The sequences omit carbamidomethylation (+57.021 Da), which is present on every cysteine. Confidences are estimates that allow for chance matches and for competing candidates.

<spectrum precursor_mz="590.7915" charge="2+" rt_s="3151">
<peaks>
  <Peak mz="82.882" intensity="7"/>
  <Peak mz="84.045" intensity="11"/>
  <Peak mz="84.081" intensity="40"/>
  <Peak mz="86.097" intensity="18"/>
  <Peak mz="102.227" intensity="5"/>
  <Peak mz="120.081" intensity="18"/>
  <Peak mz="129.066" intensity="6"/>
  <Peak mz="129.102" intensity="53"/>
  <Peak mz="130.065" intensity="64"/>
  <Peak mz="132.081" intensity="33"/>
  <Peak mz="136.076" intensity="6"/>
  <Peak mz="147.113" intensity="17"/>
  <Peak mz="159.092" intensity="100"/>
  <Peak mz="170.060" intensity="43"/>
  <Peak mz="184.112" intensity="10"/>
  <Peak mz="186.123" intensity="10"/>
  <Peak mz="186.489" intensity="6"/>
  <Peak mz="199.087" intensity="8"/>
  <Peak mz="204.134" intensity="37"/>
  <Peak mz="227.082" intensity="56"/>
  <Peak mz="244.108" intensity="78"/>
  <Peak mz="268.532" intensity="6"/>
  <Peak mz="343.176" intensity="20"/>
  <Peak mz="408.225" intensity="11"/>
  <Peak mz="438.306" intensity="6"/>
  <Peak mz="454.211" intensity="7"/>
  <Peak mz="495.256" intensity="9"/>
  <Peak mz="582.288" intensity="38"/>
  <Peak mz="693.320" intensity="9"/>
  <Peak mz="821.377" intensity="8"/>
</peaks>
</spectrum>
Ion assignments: 147.11 is y1 +K, 204.13 is y2 +G, 408.23 is y4 +GF, 495.26 is y5 +S, 582.29 is y6 +S, 244.11 is b2 +WG, 343.18 is b3 +V, 129.10 is y1-H2O, 186.12 is y2-H2O, 693.32 is y7-NH3, 821.38 is y8-NH3, 454.21 is b4-NH3, 84.05 is immonium Q-NH3, 84.08 is immonium K-NH3, 120.08 is immonium F, 159.09 is immonium W
Putative peptide: WGVQQSSGFGK (confident, 99%)
Formula: C53H77N15O16 | Theoretical neutral mass: 1179.5673 Da | Intensity explained: 63% | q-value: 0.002 | Neutral mass: 1179.568 Da

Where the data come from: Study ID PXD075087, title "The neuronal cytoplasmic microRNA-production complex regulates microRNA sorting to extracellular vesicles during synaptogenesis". Sampled organism(s): Rattus norvegicus. The sample: material: primary embryonic neurons; time: 7 days in vitro; treatment: TRBP antibody immunoprecipitation. The digesting enzyme was trypsin. Data were collected on Q Exactive Plus.